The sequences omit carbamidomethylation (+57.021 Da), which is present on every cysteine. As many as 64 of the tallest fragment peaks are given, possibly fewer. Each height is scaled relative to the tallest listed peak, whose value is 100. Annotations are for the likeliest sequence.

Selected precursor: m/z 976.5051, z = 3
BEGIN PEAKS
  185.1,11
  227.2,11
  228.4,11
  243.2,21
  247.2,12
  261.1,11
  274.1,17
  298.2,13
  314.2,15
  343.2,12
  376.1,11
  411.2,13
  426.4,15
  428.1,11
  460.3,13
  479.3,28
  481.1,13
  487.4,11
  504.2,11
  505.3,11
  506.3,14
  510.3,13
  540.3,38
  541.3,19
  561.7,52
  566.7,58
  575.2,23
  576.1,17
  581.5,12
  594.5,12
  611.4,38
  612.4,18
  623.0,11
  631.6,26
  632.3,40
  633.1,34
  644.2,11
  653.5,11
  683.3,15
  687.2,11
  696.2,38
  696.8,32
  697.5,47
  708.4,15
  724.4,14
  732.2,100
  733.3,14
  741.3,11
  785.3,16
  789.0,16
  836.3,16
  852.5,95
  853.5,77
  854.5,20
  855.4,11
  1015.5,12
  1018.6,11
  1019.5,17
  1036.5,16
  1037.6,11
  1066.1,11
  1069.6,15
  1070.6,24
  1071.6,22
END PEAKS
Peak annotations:
274.1  y2
504.2  y4
561.7  y10(2+)
632.3  b11(2+)
696.8  b12(2+)
708.4  y6
732.2  b13(2+)
789.0  b14(2+)
836.3  y7 or b7-17
1019.5  b9-18
Possible identities:
  N(deam)HVQPYIPSILEALMVPTSQGFTEVR | 30%
  NHVQPYIPSILEALMVPTSQ(deam)GFTEVR | 20%
  none of these | 50%
Positional isomers that this scan does not fully resolve.

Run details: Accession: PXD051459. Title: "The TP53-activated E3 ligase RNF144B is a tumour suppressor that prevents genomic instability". The sample was obtained from Mus musculus. Recorded for this sample: material: oncogene-expressing (E1A, HRas G12V) mouse embryonic fibroblasts; genotype: Rnf144b knockdown (shRNA); medium: DMEM with 10% FBS. Proteolysis was carried out with trypsin. MS2 spectra: HCD, acquired on Orbitrap Eclipse. The fragment scans are low resolution (about ±0.5 m/z).